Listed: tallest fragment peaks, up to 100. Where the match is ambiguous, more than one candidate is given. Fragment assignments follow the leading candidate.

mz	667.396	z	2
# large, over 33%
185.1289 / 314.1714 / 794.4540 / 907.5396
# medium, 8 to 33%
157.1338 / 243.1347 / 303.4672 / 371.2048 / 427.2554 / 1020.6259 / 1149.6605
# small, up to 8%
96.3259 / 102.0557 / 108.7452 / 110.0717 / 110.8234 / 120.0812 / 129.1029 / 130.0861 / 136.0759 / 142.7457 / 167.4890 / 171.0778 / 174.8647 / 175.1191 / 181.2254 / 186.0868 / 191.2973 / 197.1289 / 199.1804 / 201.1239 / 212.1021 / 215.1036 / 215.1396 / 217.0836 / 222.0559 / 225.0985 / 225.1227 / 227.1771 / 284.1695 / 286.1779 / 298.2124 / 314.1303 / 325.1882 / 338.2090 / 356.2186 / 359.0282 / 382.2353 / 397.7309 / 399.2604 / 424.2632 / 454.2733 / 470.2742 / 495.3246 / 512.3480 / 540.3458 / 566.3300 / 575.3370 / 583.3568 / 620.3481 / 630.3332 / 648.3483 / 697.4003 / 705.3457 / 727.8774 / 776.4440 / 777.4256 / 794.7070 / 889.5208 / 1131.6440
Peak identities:
284.1695 → y2 +HK
371.2048 → y3 +S
470.2742 → y4 +V
583.3568 → y5 +L
697.4003 → y6 +N
794.4540 → y7 +P
397.7309 → y7^2
907.5396 → y8 +L
454.2733 → y8^2
1020.6259 → y9 +I
1149.6605 → y10 +E
575.3370 → y10^2
185.1289 → b2 +AL
314.1714 → b3 +E
427.2554 → b4 +I
540.3458 → b5 +L
129.1029 → y1-H2O
130.0861 → y1-NH3
566.3300 → y5-NH3
776.4440 → y7-H2O
777.4256 → y7-NH3
889.5208 → y8-H2O
1131.6440 → y10-H2O
157.1338 → a2
286.1779 → a3
399.2604 → a4
512.3480 → a5
199.1804 → int(IL-CO)
212.1021 → int(PN)
215.1396 → int(LE-CO)
225.0985 → int(SH)
225.1227 → int(LE-H2O)
227.1771 → int(IL)
243.1347 → int(LE)
325.1882 → int(LPN)
338.2090 → int(LEI-H2O)
356.2186 → int(LEI)
648.3483 → int(PNLVSH)
102.0557 → E immonium
110.0717 → H immonium
Top hit: ALEILPNLVSHK [99%]
Mods: none | Chemical formula: C61H104N16O17 | Monoisotopic mass: 1332.7765 Da | Protein's organism: Drosophila melanogaster | Measured neutral mass: 1332.777 Da

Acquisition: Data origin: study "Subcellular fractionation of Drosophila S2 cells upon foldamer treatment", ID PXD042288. The sample material stems from Drosophila melanogaster. The study examines how synthetic foldamers that mimic double-stranded DNA affect the chromatin-bound proteome, with a focus on interference with the origin recognition complex. Drosophila cells were grown with 10 µM foldamer or without foldamer for 48 h, then separated into subcellular fractions for proteomic comparison. Experimental condition: material: cultured cells; medium: Schneider's Drosophila medium; time: 48 h. The proteins were cleaved with trypsin. Fragmentation by HCD; spectra measured on Q Exactive HF.